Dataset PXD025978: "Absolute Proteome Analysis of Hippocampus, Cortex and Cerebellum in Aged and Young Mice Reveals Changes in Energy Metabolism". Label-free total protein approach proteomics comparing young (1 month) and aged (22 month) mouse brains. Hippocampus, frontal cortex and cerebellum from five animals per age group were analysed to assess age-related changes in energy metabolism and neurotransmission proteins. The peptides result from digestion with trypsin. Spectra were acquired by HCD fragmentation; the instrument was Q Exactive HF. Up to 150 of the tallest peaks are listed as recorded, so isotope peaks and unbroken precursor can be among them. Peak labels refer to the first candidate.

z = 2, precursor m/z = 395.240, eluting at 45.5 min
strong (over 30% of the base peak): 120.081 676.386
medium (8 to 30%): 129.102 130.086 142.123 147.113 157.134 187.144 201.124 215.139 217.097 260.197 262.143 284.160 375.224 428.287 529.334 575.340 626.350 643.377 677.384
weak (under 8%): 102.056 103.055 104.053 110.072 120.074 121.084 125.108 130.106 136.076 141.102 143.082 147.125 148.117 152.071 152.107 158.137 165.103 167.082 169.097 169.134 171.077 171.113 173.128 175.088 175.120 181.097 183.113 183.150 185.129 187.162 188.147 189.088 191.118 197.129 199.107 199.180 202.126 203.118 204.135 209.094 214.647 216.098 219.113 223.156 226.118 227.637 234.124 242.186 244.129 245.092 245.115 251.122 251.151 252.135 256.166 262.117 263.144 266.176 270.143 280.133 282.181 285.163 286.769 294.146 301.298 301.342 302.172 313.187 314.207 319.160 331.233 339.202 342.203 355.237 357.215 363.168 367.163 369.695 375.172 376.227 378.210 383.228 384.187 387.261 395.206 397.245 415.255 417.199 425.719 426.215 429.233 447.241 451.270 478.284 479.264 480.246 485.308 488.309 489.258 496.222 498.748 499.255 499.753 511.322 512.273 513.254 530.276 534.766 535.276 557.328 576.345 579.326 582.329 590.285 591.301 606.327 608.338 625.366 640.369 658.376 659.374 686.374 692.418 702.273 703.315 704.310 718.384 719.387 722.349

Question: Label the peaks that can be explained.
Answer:
y1: 147.113
y2: 262.143
y3: 375.224
y4: 488.309
y5: 575.340
y6: 676.386
b2: 215.139
b3: 302.172
b4: 415.255
y1-H2O: 129.102
y1-NH3: 130.086
y2-H2O: 244.129
y2-NH3: 245.115
y3-H2O: 357.215
y5-H2O: 557.328
y6-H2O: 658.376
b2-H2O: 197.129
b3-H2O: 284.160
b4-H2O: 397.245
a2: 187.144
a4: 387.261
internal SLL: 314.207
internal LLD: 342.203
internal SLLD: 429.233
y1-H2O iso1: 130.106
y1 iso1: 148.117
a2 iso1: 188.147
y2 iso1: 263.144
b3-H2O iso1: 285.163
y3 iso1: 376.227
y5 iso1: 576.345
y6-H2O iso1: 659.374
y6 iso1: 677.384

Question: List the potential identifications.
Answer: ITSLLDK (0.99)